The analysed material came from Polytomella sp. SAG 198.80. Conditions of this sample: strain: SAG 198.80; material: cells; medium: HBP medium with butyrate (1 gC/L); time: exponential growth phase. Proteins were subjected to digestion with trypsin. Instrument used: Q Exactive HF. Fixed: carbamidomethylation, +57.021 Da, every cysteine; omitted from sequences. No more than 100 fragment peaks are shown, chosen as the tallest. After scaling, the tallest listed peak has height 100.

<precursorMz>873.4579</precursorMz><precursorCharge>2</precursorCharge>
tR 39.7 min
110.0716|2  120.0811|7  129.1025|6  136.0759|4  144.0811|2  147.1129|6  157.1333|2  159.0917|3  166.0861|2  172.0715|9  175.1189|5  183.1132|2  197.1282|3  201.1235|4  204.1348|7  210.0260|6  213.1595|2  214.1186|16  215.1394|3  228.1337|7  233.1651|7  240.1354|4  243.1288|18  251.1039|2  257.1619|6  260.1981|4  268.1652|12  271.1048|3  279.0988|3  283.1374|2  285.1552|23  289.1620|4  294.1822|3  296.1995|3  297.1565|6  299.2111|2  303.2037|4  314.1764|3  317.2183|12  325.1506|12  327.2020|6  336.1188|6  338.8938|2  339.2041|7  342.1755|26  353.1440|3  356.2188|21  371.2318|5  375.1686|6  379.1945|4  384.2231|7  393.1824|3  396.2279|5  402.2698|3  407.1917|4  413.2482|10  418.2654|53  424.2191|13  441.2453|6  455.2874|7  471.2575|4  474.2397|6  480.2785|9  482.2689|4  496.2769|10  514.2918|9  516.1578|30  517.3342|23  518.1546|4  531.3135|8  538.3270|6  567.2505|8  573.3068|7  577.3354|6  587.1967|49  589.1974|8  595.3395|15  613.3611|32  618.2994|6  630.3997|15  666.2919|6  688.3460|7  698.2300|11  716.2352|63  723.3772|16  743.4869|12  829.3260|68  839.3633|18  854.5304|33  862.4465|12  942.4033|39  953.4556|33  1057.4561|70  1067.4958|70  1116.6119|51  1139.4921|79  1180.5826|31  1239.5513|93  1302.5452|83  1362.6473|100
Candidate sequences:
1. GNIVDMGGSTAIVEVVGK	good, 90%
Mods: none | Calculated monoisotopic mass: 1744.9029 Da | Residues whose order the peaks leave open: G1-N2, D5-M6, G7-V13
Peak labels:
| m/z | ion |
|---|---|
| 1116.6119 | y12 |
| 613.3611 | y6-NH3 |
| 285.1552 | b3 |
| 172.0715 | b2 |
| 514.2918 | y5-NH3 |
| 531.3135 | y5 |
| 204.1348 | y2 |
| 384.2231 | b4 |
| 147.1129 | y1 |
| 129.1025 | y1-H2O |
| 257.1619 | a3 |
| 303.2037 | y3 |
| 402.2698 | y4 |